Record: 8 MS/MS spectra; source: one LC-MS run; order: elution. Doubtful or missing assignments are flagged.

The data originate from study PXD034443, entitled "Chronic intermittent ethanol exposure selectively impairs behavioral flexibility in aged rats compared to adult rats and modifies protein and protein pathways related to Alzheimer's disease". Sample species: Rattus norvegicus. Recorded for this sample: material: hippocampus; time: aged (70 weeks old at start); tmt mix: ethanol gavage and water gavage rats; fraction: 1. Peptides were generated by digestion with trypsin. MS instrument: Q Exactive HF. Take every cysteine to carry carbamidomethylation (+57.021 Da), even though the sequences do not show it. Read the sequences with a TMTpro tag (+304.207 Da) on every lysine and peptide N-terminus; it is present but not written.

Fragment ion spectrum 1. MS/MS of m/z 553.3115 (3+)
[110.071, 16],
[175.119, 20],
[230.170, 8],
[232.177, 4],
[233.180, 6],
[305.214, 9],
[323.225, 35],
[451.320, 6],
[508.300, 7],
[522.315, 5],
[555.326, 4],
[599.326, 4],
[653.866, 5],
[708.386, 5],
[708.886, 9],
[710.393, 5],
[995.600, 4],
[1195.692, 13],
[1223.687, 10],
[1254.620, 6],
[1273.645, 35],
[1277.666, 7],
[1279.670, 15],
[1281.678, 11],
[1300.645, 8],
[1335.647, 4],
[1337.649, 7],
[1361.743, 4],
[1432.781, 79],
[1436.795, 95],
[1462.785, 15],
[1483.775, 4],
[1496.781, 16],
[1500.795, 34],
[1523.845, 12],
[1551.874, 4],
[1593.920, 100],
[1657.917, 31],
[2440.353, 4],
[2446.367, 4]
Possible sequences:
  EKENNM[Oxidation]LR, 65%
Assignments: y1 = 175.12, cleaved tag = 305.21, b4^2 = 555.33, y5-64 = 599.33, b3 = 995.60, a5 = 1195.69, b5 = 1223.69, precursor = 1657.92

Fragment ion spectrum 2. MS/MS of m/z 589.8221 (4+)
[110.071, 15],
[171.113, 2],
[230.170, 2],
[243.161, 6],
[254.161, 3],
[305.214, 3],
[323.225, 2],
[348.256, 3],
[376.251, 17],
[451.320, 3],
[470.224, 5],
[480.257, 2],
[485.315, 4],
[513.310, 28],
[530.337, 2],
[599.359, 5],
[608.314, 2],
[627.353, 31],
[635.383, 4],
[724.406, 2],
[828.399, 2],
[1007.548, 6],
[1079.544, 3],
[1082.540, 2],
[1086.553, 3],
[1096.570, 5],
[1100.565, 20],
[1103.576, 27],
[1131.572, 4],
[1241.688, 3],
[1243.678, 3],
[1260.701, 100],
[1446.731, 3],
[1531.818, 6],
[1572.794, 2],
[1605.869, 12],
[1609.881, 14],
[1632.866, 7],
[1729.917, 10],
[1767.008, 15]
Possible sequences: not identified

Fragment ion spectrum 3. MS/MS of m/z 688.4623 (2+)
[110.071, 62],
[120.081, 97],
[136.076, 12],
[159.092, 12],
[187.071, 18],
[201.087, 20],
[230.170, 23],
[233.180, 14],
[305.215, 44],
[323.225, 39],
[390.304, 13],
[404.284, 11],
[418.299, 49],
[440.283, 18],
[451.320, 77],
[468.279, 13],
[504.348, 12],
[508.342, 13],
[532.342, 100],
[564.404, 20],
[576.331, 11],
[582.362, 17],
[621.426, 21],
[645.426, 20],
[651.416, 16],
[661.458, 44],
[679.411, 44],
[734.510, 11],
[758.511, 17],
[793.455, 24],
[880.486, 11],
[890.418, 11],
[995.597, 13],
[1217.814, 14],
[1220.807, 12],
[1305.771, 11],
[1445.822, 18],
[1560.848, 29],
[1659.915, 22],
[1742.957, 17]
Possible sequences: unidentified

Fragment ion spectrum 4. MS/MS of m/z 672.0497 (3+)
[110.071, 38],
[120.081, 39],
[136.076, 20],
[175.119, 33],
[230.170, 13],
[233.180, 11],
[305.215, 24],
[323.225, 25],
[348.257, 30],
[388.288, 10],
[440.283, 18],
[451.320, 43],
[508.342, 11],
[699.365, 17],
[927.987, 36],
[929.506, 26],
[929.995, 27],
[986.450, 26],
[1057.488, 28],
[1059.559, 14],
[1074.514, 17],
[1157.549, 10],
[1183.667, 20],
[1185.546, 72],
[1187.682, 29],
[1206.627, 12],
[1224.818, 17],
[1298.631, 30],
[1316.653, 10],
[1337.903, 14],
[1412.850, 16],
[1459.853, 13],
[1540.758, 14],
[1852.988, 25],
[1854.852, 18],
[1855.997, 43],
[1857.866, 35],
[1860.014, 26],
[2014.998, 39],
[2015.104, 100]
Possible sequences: none found

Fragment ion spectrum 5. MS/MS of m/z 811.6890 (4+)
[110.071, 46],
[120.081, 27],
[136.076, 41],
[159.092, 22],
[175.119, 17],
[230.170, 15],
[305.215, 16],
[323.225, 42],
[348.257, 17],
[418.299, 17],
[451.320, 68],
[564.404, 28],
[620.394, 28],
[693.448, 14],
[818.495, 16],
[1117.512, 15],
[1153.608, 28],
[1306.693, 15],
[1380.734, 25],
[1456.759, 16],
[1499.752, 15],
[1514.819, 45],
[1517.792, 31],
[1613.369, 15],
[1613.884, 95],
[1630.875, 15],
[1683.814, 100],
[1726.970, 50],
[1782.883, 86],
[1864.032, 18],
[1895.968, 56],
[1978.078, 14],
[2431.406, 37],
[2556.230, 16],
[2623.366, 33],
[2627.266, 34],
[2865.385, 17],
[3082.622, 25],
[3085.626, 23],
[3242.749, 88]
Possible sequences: unidentified

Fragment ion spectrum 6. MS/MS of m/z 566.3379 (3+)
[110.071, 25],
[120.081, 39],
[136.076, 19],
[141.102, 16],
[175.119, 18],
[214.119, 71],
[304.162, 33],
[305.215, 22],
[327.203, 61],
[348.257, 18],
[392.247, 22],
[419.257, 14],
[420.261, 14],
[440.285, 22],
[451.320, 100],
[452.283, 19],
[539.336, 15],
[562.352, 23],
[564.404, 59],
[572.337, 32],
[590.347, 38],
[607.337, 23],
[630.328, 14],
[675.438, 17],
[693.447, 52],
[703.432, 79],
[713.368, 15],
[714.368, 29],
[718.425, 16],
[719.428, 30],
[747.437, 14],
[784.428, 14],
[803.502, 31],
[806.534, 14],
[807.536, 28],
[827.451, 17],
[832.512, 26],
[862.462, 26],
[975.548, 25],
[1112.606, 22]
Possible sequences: none found

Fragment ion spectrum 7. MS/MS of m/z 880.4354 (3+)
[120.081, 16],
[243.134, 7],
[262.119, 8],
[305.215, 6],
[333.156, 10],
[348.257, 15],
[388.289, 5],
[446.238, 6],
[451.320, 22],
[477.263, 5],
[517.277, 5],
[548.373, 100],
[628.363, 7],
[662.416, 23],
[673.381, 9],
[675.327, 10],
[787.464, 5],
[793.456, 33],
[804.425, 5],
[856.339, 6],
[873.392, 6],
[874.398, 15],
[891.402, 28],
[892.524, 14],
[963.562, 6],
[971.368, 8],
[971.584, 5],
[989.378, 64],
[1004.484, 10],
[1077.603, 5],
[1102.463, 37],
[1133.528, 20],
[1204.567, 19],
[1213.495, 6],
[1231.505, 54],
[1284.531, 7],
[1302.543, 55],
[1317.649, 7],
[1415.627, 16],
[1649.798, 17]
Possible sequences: unknown

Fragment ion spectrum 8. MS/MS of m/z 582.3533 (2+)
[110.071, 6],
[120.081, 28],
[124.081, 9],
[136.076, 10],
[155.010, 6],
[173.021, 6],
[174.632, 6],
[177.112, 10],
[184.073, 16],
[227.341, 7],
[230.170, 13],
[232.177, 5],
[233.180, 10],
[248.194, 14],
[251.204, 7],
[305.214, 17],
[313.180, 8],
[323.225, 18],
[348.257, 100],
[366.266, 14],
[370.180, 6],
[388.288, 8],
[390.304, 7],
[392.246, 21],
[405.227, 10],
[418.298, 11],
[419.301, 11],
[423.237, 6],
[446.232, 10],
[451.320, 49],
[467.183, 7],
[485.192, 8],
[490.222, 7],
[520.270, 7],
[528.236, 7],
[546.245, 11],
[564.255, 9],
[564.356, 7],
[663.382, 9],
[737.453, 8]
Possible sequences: no confident match